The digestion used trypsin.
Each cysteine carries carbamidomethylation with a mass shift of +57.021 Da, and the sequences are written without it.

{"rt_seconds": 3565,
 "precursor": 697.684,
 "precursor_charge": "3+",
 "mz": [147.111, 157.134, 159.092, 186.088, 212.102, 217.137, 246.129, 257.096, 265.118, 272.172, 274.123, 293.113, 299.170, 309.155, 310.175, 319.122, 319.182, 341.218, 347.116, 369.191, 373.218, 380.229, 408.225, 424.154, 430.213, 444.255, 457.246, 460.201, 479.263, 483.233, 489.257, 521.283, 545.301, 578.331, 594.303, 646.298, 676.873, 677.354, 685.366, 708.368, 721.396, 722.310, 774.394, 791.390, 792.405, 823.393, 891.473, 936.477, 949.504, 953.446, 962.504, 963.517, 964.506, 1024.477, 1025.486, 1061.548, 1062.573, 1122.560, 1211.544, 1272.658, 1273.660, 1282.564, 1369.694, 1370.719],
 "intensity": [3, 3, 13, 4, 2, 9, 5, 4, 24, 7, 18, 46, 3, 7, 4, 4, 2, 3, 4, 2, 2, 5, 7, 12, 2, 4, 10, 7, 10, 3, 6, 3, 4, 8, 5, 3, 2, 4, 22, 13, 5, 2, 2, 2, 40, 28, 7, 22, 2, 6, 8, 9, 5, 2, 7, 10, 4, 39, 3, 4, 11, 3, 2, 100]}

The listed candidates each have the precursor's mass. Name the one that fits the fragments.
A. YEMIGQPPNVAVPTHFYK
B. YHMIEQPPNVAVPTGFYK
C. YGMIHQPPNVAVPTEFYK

Which one? A, YEMIGQPPNVAVPTHFYK.

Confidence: 99%
Marked peaks: 293.113 b2, 792.405 y6, 265.118 a2, 685.366 y12^2+, 424.154 b3, 457.246 y3, 479.263 internal PPNVA, 962.504 y8, 578.331 internal PPNVAV, 309.155 internal PPN, 408.225 internal PPNV, 891.473 y7, 964.506 y17^2+, 594.303 y4, 677.354 y5-H2O, 310.175 y2, 1272.658 y11, 299.170 internal IGQ, 483.233 internal PTHF, 646.298 internal PTHFY, 147.111 y1, 430.213 internal MIGQ, 722.310 b6, 774.394 y6-H2O
Likely also present: ICWIDYTATPR, 2+, precursor 698.34. Ions: 272.172 y2, 274.123 b2, 373.218 y3, 444.255 y4, 460.201 b3, 545.301 y5, 708.368 y6, 823.393 y7, 936.477 y8, 1122.560 y9